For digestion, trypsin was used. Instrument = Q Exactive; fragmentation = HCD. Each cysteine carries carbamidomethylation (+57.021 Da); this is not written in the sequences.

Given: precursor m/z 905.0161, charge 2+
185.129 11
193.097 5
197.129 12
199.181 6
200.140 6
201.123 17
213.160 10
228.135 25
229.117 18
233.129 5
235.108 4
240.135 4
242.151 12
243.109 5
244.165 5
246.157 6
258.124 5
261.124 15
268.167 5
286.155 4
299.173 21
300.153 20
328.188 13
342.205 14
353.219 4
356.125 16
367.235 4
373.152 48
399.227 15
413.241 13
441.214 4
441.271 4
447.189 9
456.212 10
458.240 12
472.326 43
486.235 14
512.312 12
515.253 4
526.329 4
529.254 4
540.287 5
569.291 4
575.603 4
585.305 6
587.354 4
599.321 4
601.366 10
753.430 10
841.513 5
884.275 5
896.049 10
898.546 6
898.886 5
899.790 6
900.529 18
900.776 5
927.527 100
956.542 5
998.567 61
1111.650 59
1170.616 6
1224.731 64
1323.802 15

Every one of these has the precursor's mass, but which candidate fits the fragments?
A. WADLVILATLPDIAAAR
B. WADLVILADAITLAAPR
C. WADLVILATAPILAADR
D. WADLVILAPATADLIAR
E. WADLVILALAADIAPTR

Option D.

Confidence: firm
Fragment annotation: 185.129 [int. LA]; 201.123 [int. DL-CO]; 213.160 [int. LV]; 229.117 [int. DL]; 240.135 [int. APA]; 246.157 [y2]; 258.124 [b2]; 328.188 [int. DLV]; 342.205 [int. DLI]; 353.219 [int. LAPA]; 373.152 [b3]; 399.227 [int. ADLV]; 413.241 [int. ADLI]; 441.271 [int. DLVI]; 456.212 [int. PATAD]; 458.240 [a4]; 472.326 [y4]; 486.235 [b4]; 569.291 [int. PATADL]; 585.305 [b5]; 587.354 [y5]; 927.527 [y9]; 998.567 [y10]; 1111.650 [y11]; 1224.731 [y12]; 1323.802 [y13]